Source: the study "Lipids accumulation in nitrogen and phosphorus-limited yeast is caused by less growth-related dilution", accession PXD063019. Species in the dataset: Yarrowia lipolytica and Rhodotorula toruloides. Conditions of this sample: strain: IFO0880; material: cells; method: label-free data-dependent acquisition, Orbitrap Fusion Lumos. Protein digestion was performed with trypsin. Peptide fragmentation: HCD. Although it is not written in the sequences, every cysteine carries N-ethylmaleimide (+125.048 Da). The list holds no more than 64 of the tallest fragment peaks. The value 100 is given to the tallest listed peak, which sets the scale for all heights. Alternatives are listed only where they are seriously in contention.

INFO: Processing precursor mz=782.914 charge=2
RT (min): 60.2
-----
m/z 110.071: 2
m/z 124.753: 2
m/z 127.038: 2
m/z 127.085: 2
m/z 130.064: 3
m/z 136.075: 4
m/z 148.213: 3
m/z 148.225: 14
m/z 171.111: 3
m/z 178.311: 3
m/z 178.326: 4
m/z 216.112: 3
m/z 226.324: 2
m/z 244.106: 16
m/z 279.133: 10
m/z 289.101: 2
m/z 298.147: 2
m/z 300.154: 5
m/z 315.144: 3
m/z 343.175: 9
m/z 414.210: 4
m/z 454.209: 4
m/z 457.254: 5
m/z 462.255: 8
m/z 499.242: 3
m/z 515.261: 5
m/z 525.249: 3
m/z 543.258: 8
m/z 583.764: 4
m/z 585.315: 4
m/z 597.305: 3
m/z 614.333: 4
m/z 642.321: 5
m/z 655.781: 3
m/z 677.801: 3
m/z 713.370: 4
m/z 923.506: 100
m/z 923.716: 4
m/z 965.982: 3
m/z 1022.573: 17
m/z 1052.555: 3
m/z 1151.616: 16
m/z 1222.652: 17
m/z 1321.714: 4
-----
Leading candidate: GWVAEVPLQQGPQR
How sure: 99%
Modifications: none
Chemical formula: C70H109N21O20
Observed mass: 1563.813 Da
Fragment matches: 457.254 y(4), 585.315 y(5), 713.370 y(6), 923.506 y(8), 462.255 y(8)²⁺, 1022.573 y(9), 1151.616 y(10), 1222.652 y(11), 1321.714 y(12), 244.106 b(2), 343.175 b(3), 414.210 b(4), 543.258 b(5), 642.321 b(6), 525.249 b(5)-H2O, 216.112 a(2), 515.261 a(5), 614.333 a(6), 171.111 int(VA), 300.154 int(VAE)